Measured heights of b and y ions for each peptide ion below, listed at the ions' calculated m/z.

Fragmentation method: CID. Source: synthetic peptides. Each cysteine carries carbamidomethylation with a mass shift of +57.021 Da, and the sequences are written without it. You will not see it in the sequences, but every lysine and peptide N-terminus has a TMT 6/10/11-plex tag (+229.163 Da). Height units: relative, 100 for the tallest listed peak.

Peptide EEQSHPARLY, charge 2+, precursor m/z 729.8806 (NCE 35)
[
359.213   15 = b1
420.706   5 = b5++
422.227   2 = y7++
451.266   5 = y3
469.232   2 = b6++
488.255   26 = b2
504.751   9 = b7++
522.303   3 = y4
582.802   100 = b8++
616.314   19 = b3
619.356   53 = y5
639.344   42 = b9++
703.346   23 = b4
756.415   16 = y6
840.405   53 = b5
843.447   13 = y7
937.458   2 = b6
971.506   23 = y8
1008.495   5 = b7
1100.548   16 = y9
]

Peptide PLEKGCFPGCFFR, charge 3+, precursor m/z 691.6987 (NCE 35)
[
235.132   1 = y3++
315.147   8 = y4++
322.187   3 = y2
343.658   17 = y5++
392.184   7 = y6++
440.307   15 = b2
463.807   29 = b4++
465.718   2 = y7++
469.256   7 = y3
492.318   14 = b5++
545.734   8 = y8++
569.350   50 = b3
572.333   70 = b6++
574.244   5 = y9++
629.286   7 = y4
645.868   96 = b7++
722.905   39 = b9++
752.873   81 = y10++
783.361   85 = y6
802.920   71 = b10++
817.394   45 = y11++
873.937   24 = y12++
876.454   45 = b11++
926.608   7 = b4
930.429   22 = y7
949.989   100 = b12++
983.629   2 = b5
1090.460   8 = y8
1143.660   1 = b6
1147.481   19 = y9
1290.728   9 = b7
1444.802   1 = b9
]

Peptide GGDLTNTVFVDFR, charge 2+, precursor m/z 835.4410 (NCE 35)
[
287.192   2 = b1
322.187   70 = y2
344.213   2 = b2
437.214   1 = y3
459.240   34 = b3
536.283   1 = y4
572.324   6 = b4
673.372   5 = b5
683.351   5 = y5
782.420   4 = y6
787.415   4 = b6
883.467   2 = y7
888.462   6 = b7
987.531   12 = b8
997.510   3 = y8
1098.558   6 = y9
1134.599   8 = b9
1211.642   33 = y10
1233.668   8 = b10
1326.669   2 = y11
1348.695   100 = b11
1383.690   2 = y12
1495.763   3 = b12
]